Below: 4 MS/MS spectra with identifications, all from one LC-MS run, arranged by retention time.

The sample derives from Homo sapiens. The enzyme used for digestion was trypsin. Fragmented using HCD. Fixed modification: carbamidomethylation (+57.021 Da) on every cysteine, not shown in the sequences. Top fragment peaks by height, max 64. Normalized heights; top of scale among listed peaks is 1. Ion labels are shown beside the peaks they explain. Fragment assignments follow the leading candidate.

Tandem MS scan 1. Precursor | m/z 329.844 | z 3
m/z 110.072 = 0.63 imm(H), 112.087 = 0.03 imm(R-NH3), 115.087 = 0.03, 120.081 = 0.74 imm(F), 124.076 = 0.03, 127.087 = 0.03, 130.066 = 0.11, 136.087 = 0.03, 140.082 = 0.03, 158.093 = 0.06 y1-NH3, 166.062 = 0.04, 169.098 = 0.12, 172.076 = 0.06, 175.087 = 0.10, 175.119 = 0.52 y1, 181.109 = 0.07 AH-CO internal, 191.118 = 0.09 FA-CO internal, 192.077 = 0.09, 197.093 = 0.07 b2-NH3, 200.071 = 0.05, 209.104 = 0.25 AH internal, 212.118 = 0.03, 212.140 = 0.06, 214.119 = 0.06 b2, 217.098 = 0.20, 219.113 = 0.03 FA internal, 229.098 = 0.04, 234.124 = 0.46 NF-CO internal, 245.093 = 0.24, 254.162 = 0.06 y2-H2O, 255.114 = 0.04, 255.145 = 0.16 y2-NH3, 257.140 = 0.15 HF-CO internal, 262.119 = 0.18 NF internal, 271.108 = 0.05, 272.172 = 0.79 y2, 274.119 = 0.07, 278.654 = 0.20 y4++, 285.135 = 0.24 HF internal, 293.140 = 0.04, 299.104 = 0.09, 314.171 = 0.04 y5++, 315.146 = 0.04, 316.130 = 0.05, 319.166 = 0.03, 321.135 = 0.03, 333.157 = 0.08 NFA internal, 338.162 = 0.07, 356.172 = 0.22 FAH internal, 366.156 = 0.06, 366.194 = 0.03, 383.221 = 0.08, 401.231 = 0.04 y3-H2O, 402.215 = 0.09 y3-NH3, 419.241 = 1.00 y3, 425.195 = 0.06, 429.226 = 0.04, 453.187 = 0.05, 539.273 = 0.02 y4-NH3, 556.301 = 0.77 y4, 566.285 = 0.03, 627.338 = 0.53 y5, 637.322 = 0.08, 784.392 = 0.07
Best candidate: VNFAHFPR [almost certain, 99%]

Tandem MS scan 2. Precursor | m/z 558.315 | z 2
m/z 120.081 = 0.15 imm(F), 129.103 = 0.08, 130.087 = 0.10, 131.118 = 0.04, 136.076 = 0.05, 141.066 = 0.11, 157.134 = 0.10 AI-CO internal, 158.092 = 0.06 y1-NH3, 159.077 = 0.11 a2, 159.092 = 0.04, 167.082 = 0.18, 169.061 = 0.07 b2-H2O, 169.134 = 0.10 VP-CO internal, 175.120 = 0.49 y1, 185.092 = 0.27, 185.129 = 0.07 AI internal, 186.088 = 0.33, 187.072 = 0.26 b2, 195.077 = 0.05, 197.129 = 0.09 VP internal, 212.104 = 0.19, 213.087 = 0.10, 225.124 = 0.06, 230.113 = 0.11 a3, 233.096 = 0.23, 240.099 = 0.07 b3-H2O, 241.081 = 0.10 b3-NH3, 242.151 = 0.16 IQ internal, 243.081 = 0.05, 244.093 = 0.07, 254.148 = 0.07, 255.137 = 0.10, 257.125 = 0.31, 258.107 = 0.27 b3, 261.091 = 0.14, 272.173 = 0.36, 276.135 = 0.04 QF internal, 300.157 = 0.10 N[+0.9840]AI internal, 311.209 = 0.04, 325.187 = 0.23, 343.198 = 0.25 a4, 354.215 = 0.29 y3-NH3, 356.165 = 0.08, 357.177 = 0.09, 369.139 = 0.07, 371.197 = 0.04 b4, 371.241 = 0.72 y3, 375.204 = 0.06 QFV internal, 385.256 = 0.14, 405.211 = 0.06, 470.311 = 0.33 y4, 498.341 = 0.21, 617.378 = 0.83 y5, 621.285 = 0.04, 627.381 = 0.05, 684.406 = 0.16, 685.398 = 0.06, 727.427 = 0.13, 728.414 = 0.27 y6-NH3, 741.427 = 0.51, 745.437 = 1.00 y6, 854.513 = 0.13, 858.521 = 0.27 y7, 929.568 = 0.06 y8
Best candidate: AN[+0.9840]AIQFVPVR [almost certain, 99%]

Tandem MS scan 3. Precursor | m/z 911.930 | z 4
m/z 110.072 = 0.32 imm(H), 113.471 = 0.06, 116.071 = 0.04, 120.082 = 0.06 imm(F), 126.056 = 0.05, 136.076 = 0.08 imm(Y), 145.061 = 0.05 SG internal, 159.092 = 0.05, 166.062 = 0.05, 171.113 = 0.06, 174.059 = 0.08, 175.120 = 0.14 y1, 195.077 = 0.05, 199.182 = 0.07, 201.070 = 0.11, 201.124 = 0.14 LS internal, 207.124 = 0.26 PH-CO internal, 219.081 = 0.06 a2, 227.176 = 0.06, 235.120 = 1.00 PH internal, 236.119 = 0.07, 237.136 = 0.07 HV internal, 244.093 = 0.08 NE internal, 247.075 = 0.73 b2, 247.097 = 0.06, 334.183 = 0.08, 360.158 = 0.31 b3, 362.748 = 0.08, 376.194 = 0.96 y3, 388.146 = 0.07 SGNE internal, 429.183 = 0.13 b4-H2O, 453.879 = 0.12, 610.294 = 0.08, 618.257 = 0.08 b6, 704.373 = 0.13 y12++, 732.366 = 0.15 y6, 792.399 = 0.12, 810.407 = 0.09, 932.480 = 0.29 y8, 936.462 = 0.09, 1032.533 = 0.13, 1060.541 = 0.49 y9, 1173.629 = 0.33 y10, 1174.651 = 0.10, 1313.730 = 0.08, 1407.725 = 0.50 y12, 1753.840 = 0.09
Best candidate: MDLSGNEIEYM[+15.9949]EPHVFETVPHLQSLQLDSNR [highly likely, 90%]

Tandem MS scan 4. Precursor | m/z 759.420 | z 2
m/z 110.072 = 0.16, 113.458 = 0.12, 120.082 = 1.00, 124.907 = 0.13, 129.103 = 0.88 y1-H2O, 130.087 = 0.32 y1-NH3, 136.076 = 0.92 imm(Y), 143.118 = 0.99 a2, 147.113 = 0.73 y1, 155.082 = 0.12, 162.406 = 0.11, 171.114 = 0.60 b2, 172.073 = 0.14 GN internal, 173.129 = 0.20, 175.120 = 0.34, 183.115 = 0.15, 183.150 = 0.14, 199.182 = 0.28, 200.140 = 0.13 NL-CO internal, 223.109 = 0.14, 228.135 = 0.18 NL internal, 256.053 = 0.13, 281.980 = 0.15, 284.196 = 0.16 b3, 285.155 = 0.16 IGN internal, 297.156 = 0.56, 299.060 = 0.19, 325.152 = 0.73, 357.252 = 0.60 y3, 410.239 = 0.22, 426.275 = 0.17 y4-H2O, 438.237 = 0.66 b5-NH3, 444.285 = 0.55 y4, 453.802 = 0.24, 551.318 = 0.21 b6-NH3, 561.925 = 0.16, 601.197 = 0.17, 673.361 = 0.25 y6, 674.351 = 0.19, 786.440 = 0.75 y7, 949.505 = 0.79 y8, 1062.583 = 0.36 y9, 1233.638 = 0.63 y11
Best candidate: GLIGNLYLNDSPLK isolated at M+1 [highly likely, 85%]; alternatively something unlisted [less likely, 15%]